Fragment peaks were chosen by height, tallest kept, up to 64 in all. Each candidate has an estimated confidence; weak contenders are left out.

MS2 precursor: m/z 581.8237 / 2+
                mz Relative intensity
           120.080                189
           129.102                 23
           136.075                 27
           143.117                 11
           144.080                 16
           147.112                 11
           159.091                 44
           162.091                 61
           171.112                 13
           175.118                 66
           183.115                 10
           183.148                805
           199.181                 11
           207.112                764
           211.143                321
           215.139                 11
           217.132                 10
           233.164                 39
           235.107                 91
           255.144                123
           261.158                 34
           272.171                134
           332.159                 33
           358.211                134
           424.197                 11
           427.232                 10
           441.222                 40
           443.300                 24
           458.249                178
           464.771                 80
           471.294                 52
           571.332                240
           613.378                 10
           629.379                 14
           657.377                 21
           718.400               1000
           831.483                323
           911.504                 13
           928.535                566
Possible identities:
#1 SFPIFLWPR	high
Molecular formula: C60H83N13O11
Calculated monoisotopic mass: 1161.6335 Da
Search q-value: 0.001
Precursor neutral mass: 1161.633 Da
Assignments:
718.400 y5
183.148 int. PI-CO
207.112 a2
928.535 y7
831.483 y6
211.143 int. PI
571.332 y4
120.080 imm(F)
458.249 y3
272.171 y2
358.211 int. FPI
255.144 y2-NH3
235.107 b2
464.771 y7 2+
175.118 y1
471.294 int. PIFL
159.091 imm(W)
441.222 y3-NH3
233.164 int. IF-CO
261.158 int. IF
332.159 b3
657.377 int. PIFLW
911.504 y7-NH3
427.232 b4-H2O

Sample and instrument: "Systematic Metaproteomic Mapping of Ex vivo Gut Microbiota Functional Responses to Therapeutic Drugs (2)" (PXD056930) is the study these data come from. The digesting enzyme was trypsin. Setup: Orbitrap Exploris 480, HCD.